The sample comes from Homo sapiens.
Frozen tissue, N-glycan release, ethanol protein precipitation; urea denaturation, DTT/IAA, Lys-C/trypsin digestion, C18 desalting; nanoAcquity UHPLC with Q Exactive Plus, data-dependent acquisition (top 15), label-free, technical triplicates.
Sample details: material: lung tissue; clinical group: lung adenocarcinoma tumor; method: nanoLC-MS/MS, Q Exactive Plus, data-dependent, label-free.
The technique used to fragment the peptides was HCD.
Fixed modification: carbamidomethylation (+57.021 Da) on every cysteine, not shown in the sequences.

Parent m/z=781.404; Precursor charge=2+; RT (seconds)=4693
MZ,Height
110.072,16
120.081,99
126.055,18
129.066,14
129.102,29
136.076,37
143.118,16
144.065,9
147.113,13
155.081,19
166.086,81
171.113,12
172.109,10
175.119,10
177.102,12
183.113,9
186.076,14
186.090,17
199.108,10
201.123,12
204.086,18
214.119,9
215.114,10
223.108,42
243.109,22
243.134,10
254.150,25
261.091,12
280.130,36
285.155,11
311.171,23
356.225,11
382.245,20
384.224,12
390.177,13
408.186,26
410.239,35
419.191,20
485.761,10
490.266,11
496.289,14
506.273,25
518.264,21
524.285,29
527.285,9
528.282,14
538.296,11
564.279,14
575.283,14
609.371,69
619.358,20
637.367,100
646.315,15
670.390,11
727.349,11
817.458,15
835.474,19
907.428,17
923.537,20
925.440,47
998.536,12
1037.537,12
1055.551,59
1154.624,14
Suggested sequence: PGVGVGGIPTYGVGAGGF
Probability correct: 0.99
Alternative assignments: none close
PTMs: none
Formula: C72H108N18O21
Monoisotopic mass: 1560.7936 Da
Share of listed intensity explained: 75%
Backbone bonds with an ion: 13 of 17
From protein: Elastin (ELN, P15502)
Position in protein: 387-404
Observed mass: 1560.793 Da
Fragment annotation:
- b8, 637.367
- imm F, 120.081
- y1, 166.086
- a8, 609.371
- b12, 1055.551
- y10, 925.440
- y2, 223.108
- imm Y, 136.076
- y3, 280.130
- b5, 410.239
- b7, 524.285
- y5, 408.186
- b7-H2O, 506.273
- b3, 254.150
- b4, 311.171
- internal GAGG, 243.109
- internal PTYGV, 518.264
- internal PTYG, 419.191
- b8-H2O, 619.358
- a5, 382.245
- b10, 835.474
- b2, 155.081
- y10-H2O, 907.428
- internal GI-CO, 143.118
- b10-H2O, 817.458
- internal GA, 129.066
- b13, 1154.624
- a7, 496.289
- internal PTYGVG, 575.283
- y7, 564.279
- b12-H2O, 1037.537
- b11, 998.536
- internal GI, 171.113
- internal GVGA, 285.155
- y8, 727.349
- internal PT, 199.108
- internal GVG, 214.119